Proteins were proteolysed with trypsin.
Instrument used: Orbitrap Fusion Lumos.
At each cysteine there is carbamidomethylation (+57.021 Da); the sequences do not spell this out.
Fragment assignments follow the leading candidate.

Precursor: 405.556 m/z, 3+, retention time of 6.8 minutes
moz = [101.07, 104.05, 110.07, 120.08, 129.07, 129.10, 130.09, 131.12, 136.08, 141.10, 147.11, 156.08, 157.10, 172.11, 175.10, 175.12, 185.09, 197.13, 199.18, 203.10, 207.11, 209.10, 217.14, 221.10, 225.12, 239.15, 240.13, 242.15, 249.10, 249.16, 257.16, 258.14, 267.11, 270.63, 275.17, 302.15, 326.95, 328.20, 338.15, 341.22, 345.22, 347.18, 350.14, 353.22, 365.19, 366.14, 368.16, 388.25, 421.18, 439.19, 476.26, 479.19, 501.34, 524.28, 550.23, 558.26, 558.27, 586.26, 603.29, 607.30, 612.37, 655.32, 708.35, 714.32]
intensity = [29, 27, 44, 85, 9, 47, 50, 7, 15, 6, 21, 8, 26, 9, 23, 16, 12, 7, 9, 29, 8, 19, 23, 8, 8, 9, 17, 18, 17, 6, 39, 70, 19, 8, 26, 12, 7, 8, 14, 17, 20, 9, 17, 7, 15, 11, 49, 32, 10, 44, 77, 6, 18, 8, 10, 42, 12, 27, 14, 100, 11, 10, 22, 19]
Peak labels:
| m/z | ion |
|---|---|
| 101.07 | Q immonium |
| 110.07 | H immonium |
| 120.08 | F immonium |
| 129.10 | y1-18 |
| 130.09 | y1-17 |
| 147.11 | y1 |
| 203.10 | a2 |
| 257.16 | y2-18 |
| 258.14 | y2-17 |
| 275.17 | y2 |
| 338.15 | int. EHA |
| 350.14 | b3-18 |
| 368.16 | b3 |
| 388.25 | y3 |
| 421.18 | b4-18 |
| 439.19 | b4 |
| 501.34 | y4 |
| 558.26 | a5 |
| 586.26 | b5 |
| 612.37 | y5-17 |
| 714.32 | b6 |
Plausible peptides: {"TEHAFQLIQK": 0.99}
Modifications: none | Molecular formula: C55H87N15O16 | Monoisotopic mass: 1213.6455 Da | Explained intensity: 51% | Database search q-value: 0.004 | Measured neutral mass: 1213.646 Da | Order not fixed by the main ion series: T1-H3